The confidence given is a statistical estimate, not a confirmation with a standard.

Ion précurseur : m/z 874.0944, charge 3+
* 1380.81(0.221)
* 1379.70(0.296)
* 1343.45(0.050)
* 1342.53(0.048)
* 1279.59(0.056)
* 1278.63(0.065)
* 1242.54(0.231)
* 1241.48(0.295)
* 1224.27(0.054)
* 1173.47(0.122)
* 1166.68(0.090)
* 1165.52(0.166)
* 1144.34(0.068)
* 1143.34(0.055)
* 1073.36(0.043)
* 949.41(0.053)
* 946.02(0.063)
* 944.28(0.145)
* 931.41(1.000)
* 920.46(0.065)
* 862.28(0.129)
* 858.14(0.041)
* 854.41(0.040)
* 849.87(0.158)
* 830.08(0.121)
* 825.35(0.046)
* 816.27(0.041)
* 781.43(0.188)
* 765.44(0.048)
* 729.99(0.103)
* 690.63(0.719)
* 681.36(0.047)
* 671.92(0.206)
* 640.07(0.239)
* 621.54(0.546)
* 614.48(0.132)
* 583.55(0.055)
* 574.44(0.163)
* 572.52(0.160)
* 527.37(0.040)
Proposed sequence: (tmt)-AILGSYDSELTPAEYS(ph)PQLTR (0.95)
Mods: a TMT 6/10/11-plex tag on the N-terminus and phosphorylation on S16
Formula: C110[13C]4H180N26[15N]O41P
Calculated mass: 2619.2672 Da
Intensity explained: 87%
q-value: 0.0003
From protein: Mitotic spindle assembly checkpoint protein MAD1 (MAD1L1, Q9Y6D9)
Position in protein: 413-433
Species: Homo sapiens
Precursor neutral mass: 2619.261 Da
Explained peaks:
527.37: b3
572.52: y10-H3PO4++ or y9++
614.48: y5
621.54: y10++
640.07: b10++
671.92: y11++
681.36: b11-H2O++
690.63: b11++
729.99: b12-H2O++
765.44: b13-H2O++
781.43: y6
830.08: b14-H2O++
920.46: b15++
931.41: b7-H2O
944.28: y7
949.41: b7
1073.36: y8
1144.34: y9
1165.52: b9
1166.68: b9 isotope
1173.47: b19++
1241.48: y10
1242.54: y10 isotope
1278.63: b10
1279.59: b10 isotope
1342.53: y11
1343.45: y11 isotope
1379.70: b11
1380.81: b11 isotope

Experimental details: Taxon: Homo sapiens. Protein cleavage by trypsin. Note that the data were acquired on Orbitrap Fusion Lumos with CID fragmentation. Fragments were measured at unit resolution, so match them within 0.5 m/z.